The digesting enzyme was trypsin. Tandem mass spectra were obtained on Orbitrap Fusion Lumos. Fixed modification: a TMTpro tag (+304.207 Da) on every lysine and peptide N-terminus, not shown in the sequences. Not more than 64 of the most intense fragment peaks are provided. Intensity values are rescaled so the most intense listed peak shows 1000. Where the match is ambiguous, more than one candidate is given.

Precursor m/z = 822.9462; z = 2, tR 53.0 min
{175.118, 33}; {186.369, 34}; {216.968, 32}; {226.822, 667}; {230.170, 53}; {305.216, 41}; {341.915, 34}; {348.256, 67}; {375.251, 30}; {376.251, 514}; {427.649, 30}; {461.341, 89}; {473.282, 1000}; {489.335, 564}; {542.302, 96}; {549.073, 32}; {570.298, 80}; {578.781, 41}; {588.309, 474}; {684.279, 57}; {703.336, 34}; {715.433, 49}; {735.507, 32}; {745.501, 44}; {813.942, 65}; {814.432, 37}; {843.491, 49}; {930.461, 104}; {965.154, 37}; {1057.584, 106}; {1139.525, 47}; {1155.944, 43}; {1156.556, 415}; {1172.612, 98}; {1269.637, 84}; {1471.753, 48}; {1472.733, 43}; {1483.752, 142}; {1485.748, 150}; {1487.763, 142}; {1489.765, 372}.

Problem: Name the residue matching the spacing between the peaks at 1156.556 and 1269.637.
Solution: Measured gap 113.081 versus residue mass 113.084: a match to leucine or isoleucine (L/I).

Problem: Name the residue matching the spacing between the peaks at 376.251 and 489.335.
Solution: For a gap of 113.084, the match is leucine or isoleucine (L/I), with residue mass 113.084.

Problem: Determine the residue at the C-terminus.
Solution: Arginine, i.e. R.

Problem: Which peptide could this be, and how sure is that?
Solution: AIPEGAVDN(+0.98)GQLR (confidence 99%)

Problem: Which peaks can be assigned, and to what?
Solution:
| m/z | ion |
|---|---|
| 175.118 | y1 |
| 305.216 | whole tag |
| 348.256 | a1 |
| 376.251 | b1 |
| 461.341 | a2 |
| 473.282 | y4 |
| 489.335 | b2 |
| 578.781 | y11++ |
| 588.309 | y5 |
| 703.336 | y6 |
| 715.433 | b4 |
| 813.942 | p-H2O++ |
| 814.432 | p-NH3++ |
| 843.491 | b6 |
| 930.461 | y9 |
| 1057.584 | b8 |
| 1139.525 | y11-NH3 |
| 1156.556 | y11 |
| 1172.612 | b9 |
| 1269.637 | y12 |

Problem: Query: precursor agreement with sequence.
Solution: Calculation gives m/z 822.9474, hence an error of -1.5 ppm.